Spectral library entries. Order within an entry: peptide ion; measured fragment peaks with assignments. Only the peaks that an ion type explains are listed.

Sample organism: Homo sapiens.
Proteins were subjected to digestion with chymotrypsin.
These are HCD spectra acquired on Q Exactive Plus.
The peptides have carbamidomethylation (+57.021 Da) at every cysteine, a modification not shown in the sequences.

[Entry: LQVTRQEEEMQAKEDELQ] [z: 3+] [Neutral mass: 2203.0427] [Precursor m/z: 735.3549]
mz  norm. int.  ion
101.071  15  immonium Q
102.055  14  immonium E
104.053  11  immonium M
129.066  5  y(1)-18
130.050  69  y(1)-17
147.076  100  y(1)
200.140  10  int AK
201.124  5  int VT
214.155  5  a(2)
225.123  11  b(2)-17
228.135  8  int QV
242.150  37  b(2)
243.134  8  y(2)-17
260.161  20  y(2)
341.219  8  b(3)
374.121  6  int EDE
487.200  4  y(4)-17
548.274  4  b(9)-18^2
557.281  10  b(9)^2
598.371  6  b(5)
722.343  5  b(12)^2
761.370  10  y(6)
814.395  6  y(7)-18
832.405  11  y(7)
850.912  7  b(14)^2
855.461  7  b(7)
908.436  16  b(15)^2
943.438  8  y(8)-17
960.464  6  y(8)
964.437  6  b(16)-17^2
972.951  27  b(16)^2
981.957  11  y(16)^2
982.458  19  y(16)^2+i
984.509  11  b(8)
1029.491  9  b(17)^2
1113.553  24  b(9)
1244.597  15  b(10)
1372.654  13  b(11)
1443.691  19  b(12)
Posterior probability: 99%

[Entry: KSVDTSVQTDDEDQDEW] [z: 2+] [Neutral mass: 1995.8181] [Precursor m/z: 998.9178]
mz  norm. int.  ion
101.071  11  immonium Q
159.091  35  immonium W
187.108  8  int SV
205.097  71  y(1)
217.082  18  int DT
227.066  10  int DE-18
244.093  32  int DQ
245.077  42  int DE
315.166  7  int SVQ
315.202  17  b(3)
316.129  72  y(2)-18
332.109  7  int TDD
334.140  9  y(2)
342.093  17  int DDE-18
355.125  9  int EDQ-18
359.119  22  int DQD
360.106  13  int DDE
373.136  16  int EDQ
430.230  31  b(4)
431.156  9  y(3)-18
460.167  9  int QTDD
461.152  7  int TDDE
488.163  25  int DEDQ
513.264  16  b(5)-18
531.279  26  b(5)
600.296  17  b(6)-18
618.307  26  b(6)
689.384  8  a(7)
699.369  39  b(7)-18
702.301  7  b(13)-17^2
717.376  100  b(7)
823.845  8  b(15)-17^2
827.413  14  b(8)-18
832.336  9  b(15)^2
845.434  80  b(8)
888.371  9  b(16)-17^2
928.466  14  b(9)-18
946.477  25  b(9)
1061.504  28  b(10)
1176.541  21  b(11)
1288.556  7  b(12)-17
1305.574  30  b(12)
1420.589  27  b(13)
1548.648  15  b(14)
1663.693  20  b(15)
1664.645  11  y(14)-18
Posterior probability: 99%

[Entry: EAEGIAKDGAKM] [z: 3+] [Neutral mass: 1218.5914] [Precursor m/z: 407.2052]
mz  norm. int.  ion
102.055  100  a(1)
104.053  37  immonium M
150.059  61  y(1)
173.092  36  a(2)
183.077  88  b(2)-18
201.087  15  b(2)
244.094  6  int DGA
258.109  5  int AEG
261.128  6  y(2)-17
278.153  27  y(2)
282.144  19  int EGI-18
300.156  5  int EGI
312.119  20  b(3)-18
315.167  12  int AKD
316.659  10  y(6)-17^2
325.170  28  y(6)^2
351.681  6  y(7)-18^2
360.690  82  y(7)^2
369.140  20  b(4)-18
372.188  23  int AKDG
417.233  19  y(8)^2
445.742  62  y(9)^2
501.260  38  y(10)-18^2
510.269  14  y(10)^2
521.241  53  y(5)
649.333  24  y(6)
720.371  54  y(7)
890.475  5  y(9)
Posterior probability: 99%